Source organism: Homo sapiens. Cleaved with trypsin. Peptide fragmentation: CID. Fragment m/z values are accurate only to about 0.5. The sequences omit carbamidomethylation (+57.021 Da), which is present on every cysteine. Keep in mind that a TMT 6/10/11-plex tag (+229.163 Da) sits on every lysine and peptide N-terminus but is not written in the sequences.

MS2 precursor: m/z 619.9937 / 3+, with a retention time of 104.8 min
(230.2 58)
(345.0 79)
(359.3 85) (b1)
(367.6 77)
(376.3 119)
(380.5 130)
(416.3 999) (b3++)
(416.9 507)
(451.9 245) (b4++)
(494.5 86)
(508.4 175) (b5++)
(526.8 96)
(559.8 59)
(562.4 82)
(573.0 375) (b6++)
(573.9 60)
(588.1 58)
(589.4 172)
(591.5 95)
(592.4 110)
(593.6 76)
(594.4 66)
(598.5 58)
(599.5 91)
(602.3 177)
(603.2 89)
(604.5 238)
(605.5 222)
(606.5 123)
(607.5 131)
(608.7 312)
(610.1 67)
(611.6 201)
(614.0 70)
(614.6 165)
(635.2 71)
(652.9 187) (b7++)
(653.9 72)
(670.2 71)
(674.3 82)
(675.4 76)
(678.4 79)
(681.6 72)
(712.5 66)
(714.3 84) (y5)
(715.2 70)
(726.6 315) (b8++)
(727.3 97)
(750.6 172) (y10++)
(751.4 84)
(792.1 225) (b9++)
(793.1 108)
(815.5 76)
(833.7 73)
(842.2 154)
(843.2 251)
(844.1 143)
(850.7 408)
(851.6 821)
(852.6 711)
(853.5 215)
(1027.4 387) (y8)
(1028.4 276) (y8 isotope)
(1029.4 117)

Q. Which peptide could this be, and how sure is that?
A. EKDAIECFMTR (prob. 99%)

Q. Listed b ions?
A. b1, b3, b4, b5, b6, b7, b8 and b9.

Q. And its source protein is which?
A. Alpha/beta hydrolase domain-containing protein 17B (ABHD17B, Q5VST6), residues 62 to 72.

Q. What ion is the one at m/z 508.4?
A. What appears at m/z 508.4 is b5++, namely the first 5 residues (EKDAI), charge 2+.